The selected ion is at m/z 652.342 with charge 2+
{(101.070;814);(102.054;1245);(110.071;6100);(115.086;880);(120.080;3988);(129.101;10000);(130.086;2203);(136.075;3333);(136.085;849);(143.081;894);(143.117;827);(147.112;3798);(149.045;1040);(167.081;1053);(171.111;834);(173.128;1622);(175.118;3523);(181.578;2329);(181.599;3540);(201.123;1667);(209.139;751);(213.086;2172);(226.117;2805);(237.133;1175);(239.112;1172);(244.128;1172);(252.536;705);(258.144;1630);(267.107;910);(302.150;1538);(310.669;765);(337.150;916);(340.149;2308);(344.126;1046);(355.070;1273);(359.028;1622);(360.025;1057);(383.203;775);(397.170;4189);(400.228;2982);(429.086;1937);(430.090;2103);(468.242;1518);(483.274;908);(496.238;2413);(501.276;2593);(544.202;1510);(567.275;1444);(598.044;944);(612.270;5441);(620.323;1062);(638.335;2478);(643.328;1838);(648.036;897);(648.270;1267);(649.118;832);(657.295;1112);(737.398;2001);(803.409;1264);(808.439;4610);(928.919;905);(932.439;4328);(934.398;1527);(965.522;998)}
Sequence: [-17.0265]-QEVGVAVHTPQR
Estimated probability: 99%
PTMs: cyclisation to pyroglutamate on the N-terminus | Formula: C56H90N18O18 | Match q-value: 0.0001 | Source protein: Laminin subunit alpha-5 (LAMA5, O15230)
Assigned peaks:
101.070  imm Q
102.054  imm E
110.071  imm H
175.118  y1
213.086  a2
340.149  b3
383.203  y3-NH3
397.170  b4
400.228  y3
468.242  a5
496.238  b5
501.276  y4
567.275  b6
620.323  y5-H2O
638.335  y5
643.328  precursor-H2O++
737.398  y6
803.409  b8
808.439  y7

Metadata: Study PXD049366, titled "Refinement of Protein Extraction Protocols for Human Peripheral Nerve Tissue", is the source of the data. Sample origin: Homo sapiens. Conditions of this sample: material: sural nerve tissue, fresh frozen; extract: RIPA buffer then 8 M urea, Bullet Blender; dose: 10000 µg tissue. Proteins were proteolysed with trypsin. The peptide ions were fragmented by HCD; the mass spectrometer was Orbitrap Eclipse.